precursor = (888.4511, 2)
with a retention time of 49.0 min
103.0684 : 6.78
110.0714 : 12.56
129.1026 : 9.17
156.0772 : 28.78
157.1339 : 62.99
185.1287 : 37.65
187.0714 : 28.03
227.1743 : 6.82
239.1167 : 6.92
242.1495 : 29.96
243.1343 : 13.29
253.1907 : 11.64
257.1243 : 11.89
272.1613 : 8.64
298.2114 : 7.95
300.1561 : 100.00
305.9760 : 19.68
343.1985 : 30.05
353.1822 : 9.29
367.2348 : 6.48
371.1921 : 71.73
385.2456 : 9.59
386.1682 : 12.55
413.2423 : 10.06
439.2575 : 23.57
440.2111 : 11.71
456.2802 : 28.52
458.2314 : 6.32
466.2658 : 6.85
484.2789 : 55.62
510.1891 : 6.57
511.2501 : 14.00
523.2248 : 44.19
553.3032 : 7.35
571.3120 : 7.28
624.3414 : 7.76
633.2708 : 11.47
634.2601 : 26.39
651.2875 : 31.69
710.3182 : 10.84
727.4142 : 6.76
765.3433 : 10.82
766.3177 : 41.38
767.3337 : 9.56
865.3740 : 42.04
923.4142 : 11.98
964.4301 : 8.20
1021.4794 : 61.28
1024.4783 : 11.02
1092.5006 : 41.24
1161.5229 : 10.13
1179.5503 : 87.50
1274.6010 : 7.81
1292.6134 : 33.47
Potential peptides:
1) AIGELLSAGVVDQHETH (firm, 99%)
Matched intensity: 83%
Bond coverage: 15 of 16
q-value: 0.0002
Protein match: Succinyl-CoA:glutarate CoA-transferase (SUGCT, Q9HAC7)
Position in protein: 422-438
Peak labels: 156.0772 [y1], 257.1243 [y2], 386.1682 [y3], 523.2248 [y4], 651.2875 [y5], 766.3177 [y6], 865.3740 [y7], 964.4301 [y8], 1021.4794 [y9], 1092.5006 [y10], 1179.5503 [y11], 1292.6134 [y12], 185.1287 [b2], 242.1495 [b3], 371.1921 [b4], 484.2789 [b5], 239.1167 [y2-H2O], 633.2708 [y5-H2O], 634.2601 [y5-NH3], 1161.5229 [y11-H2O], 1274.6010 [y12-H2O], 353.1822 [b4-H2O], 466.2658 [b5-H2O], 157.1339 [a2], 343.1985 [a4], 456.2802 [a5], 187.0714 [int GE], 227.1743 [int LL], 243.1343 [int EL], 272.1613 [int LSA], 300.1561 [int IGE], 385.2456 [int LLSA], 413.2423 [int IGEL], 110.0714 [imm H]

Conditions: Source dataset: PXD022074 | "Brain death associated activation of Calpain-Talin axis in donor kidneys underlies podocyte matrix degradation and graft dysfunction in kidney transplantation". In terms of species, the sample is from Homo sapiens. Conditions of this sample: run type: fraction series; material: kidney cortex biopsy, pooled; fraction: gel slice 15. Digestion: trypsin. Instrument: Q Exactive HF.